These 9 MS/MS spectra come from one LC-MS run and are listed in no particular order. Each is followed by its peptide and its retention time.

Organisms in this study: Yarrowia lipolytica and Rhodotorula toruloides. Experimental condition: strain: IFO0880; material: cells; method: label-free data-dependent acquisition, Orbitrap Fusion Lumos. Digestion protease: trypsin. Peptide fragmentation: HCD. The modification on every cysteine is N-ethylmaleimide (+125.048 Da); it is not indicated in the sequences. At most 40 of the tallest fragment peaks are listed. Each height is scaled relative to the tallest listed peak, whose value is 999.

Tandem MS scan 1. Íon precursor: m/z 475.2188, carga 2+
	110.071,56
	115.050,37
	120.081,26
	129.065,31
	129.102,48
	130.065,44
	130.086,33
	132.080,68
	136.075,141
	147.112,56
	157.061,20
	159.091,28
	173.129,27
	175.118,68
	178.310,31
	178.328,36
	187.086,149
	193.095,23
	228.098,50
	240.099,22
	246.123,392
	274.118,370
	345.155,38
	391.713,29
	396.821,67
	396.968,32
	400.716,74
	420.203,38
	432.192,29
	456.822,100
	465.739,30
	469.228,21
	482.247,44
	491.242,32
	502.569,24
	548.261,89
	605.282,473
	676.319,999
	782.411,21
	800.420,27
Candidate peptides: {"SWAGGAGGMR": "99%"}
Annotation: 115.05 -> internal GG; 129.07 -> internal AG; 159.09 -> immonium W; 175.12 -> y1+; 246.12 -> y5++; 274.12 -> b2+; 345.16 -> b3+; 420.20 -> y4+; 491.24 -> y5+; 548.26 -> y6+; 605.28 -> y7+; 676.32 -> y8+
Retention time: 28.4 min

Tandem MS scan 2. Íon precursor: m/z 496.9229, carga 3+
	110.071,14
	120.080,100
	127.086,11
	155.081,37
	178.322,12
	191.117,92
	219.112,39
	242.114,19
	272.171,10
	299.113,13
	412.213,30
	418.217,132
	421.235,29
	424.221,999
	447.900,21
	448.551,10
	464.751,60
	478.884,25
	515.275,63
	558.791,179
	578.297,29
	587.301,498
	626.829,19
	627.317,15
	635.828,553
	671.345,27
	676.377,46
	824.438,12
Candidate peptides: {"FAPGSTSPTQSRPR": "99%"}
Annotation: 120.08 -> immonium F; 127.09 -> internal PG-CO; 155.08 -> internal PG; 191.12 -> a2+; 219.11 -> b2+; 242.11 -> internal PGS; 272.17 -> y2+; 421.24 -> y7++; 424.22 -> y12+++; 447.90 -> y13+++; 464.75 -> y8++; 515.28 -> y9++; 558.79 -> y10++; 578.30 -> y11-H2O++; 587.30 -> y11++; 627.32 -> y12-NH3++; 635.83 -> y12++; 671.35 -> y13++; 824.44 -> y7-NH3+
Retention time: 21.5 min

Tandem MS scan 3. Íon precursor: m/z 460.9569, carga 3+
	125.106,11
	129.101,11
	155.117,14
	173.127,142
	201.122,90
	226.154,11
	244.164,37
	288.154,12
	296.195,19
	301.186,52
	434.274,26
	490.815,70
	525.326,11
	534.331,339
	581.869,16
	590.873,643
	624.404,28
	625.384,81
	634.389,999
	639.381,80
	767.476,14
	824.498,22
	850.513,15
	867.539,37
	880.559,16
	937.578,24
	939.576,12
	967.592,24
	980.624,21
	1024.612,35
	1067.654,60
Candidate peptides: {"LSLSLSRPLLGPK": "99%"}
Annotation: 129.10 -> y1-H2O+; 173.13 -> a2+; 201.12 -> b2+; 226.15 -> y2-H2O+; 244.16 -> y2+; 288.15 -> internal SLS; 296.20 -> b3-H2O+; 301.19 -> y3+; 434.27 -> y8++; 490.82 -> y9++; 525.33 -> y10-H2O++; 534.33 -> y10++; 581.87 -> y11-H2O++; 590.87 -> y11++; 624.40 -> y6+; 625.38 -> y12-H2O++; 634.39 -> y12++; 850.51 -> y8-NH3+; 867.54 -> y8+; 967.59 -> b9+; 980.62 -> y9+; 1067.65 -> y10+
Retention time: 64.9 min

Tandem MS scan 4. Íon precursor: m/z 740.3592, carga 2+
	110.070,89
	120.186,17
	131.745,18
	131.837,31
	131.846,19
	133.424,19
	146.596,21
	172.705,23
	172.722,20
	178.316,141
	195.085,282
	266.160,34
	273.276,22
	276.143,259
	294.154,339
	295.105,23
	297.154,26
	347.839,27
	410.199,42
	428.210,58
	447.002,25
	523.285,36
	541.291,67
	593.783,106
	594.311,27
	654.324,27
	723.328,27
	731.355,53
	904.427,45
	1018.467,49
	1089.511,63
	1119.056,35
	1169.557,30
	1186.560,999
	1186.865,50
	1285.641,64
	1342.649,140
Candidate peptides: {"HGVPANYSFGFQR": "99%"}
Annotation: 110.07 -> immonium H; 195.09 -> b2+; 266.16 -> a3+; 276.14 -> b3-H2O+; 294.15 -> b3+; 593.78 -> y10++; 654.32 -> y5+; 731.36 -> p-H2O++; 904.43 -> y7+; 1018.47 -> y8+; 1089.51 -> y9+; 1169.56 -> y10-NH3+; 1186.56 -> y10+; 1285.64 -> y11+; 1342.65 -> y12+
Retention time: 47.3 min

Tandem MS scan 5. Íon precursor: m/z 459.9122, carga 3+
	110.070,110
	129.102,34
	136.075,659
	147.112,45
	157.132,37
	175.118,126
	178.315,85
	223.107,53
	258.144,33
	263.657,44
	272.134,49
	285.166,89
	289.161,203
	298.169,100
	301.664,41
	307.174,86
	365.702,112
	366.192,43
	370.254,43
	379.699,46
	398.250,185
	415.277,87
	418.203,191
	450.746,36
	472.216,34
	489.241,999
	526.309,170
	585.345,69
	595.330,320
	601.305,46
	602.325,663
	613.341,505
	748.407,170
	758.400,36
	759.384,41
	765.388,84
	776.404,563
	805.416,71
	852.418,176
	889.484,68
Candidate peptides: {"RQIQSYIAENR": "99%"}
Annotation: 136.08 -> immonium Y; 175.12 -> y1+; 263.66 -> b4++; 272.13 -> y2-NH3+; 285.17 -> b2+; 289.16 -> y2+; 298.17 -> b5-H2O++; 301.66 -> y5++; 307.17 -> b5++; 370.25 -> a3+; 379.70 -> b6-H2O++; 398.25 -> b3+; 418.20 -> y3+; 472.22 -> y4-NH3+; 489.24 -> y4+; 526.31 -> b4+; 585.35 -> a5+; 595.33 -> b5-H2O+; 602.33 -> y5+; 613.34 -> b5+; 748.41 -> a6+; 765.39 -> y6+; 776.40 -> b6+; 852.42 -> y7+; 889.48 -> b7+
Retention time: 30.1 min

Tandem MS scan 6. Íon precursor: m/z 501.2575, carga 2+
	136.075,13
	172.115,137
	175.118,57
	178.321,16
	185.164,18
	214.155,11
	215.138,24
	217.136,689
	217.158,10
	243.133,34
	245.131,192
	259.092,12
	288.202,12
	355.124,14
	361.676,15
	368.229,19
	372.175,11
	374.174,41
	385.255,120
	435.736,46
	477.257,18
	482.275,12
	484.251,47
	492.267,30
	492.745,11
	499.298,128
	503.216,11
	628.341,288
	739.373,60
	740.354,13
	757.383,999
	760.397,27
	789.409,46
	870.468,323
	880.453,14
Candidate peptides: {"MLEENPLR": "99%"}
Annotation: 175.12 -> y1+; 215.14 -> internal LE-CO; 217.14 -> a2+; 243.13 -> internal LE; 245.13 -> b2+; 259.09 -> internal EE; 288.20 -> y2+; 368.23 -> y3-NH3+; 372.18 -> internal LEE; 374.17 -> b3+; 385.26 -> y3+; 435.74 -> y7++; 482.28 -> y4-NH3+; 492.75 -> p-NH3++; 499.30 -> y4+; 503.22 -> b4+; 628.34 -> y5+; 739.37 -> y6-H2O+; 740.35 -> y6-NH3+; 757.38 -> y6+; 870.47 -> y7+
Retention time: 42.4 min

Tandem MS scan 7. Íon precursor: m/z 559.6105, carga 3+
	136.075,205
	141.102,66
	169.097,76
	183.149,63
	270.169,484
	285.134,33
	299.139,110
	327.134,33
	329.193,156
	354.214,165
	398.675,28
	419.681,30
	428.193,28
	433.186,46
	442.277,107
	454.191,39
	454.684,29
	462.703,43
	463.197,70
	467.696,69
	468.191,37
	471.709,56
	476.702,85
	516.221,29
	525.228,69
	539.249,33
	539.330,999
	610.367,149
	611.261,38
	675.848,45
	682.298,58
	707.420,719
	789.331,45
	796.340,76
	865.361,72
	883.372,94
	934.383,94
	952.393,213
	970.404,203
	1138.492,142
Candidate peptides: {"YYFHANSSPAPIGPR": "99%"}
Annotation: 136.08 -> immonium Y; 141.10 -> internal PA-CO; 169.10 -> internal PA; 270.17 -> y5++; 285.13 -> internal FH; 299.14 -> a2+; 327.13 -> b2+; 329.19 -> y3+; 354.21 -> y7++; 398.68 -> b6++; 433.19 -> b7-H2O++; 442.28 -> y4+; 476.70 -> b8-H2O++; 525.23 -> b9-H2O++; 539.33 -> y5+; 610.37 -> y6+; 611.26 -> b4+; 675.85 -> y13++; 682.30 -> b5+; 707.42 -> y7+; 796.34 -> b6+; 865.36 -> b7-H2O+; 883.37 -> b7+; 952.39 -> b8-H2O+; 970.40 -> b8+; 1138.49 -> b10+
Retention time: 44.4 min

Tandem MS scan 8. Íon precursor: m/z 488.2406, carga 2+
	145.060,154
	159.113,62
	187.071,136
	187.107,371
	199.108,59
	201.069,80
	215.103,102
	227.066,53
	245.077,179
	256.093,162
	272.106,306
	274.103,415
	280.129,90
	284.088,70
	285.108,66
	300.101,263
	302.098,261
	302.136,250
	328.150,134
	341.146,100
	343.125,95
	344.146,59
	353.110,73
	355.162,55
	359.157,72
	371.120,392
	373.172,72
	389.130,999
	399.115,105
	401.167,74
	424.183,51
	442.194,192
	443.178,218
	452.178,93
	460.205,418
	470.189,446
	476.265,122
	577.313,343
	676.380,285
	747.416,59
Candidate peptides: {"CAVTGIMR": "99%"}
Annotation: 201.07 -> a1+; 272.11 -> a2+; 300.10 -> b2+; 476.27 -> y4+; 577.31 -> y5+; 676.38 -> y6+; 747.42 -> y7+
Retention time: 50.7 min

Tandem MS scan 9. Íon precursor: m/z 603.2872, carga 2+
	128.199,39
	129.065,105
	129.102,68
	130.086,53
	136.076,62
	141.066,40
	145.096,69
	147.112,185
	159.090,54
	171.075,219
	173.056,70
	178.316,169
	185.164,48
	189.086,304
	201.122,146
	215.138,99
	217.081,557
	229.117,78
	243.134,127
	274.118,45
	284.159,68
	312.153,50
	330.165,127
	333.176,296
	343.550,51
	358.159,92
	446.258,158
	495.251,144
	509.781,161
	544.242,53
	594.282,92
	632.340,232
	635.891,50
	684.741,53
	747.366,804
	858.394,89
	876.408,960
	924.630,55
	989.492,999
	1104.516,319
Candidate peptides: {"TDLEDWLGEK": "99%"}
Annotation: 129.10 -> y1-H2O+; 130.09 -> y1-NH3+; 147.11 -> y1+; 159.09 -> immonium W; 189.09 -> a2+; 201.12 -> internal DL-CO; 215.14 -> internal LE-CO; 217.08 -> b2+; 229.12 -> internal DL; 243.13 -> internal LE; 312.15 -> b3-H2O+; 330.17 -> b3+; 333.18 -> y3+; 358.16 -> internal DLE; 446.26 -> y4+; 495.25 -> y8++; 544.24 -> y9-NH3++; 594.28 -> p-H2O++; 632.34 -> y5+; 747.37 -> y6+; 858.39 -> y7-H2O+; 876.41 -> y7+; 989.49 -> y8+; 1104.52 -> y9+
Retention time: 68.5 min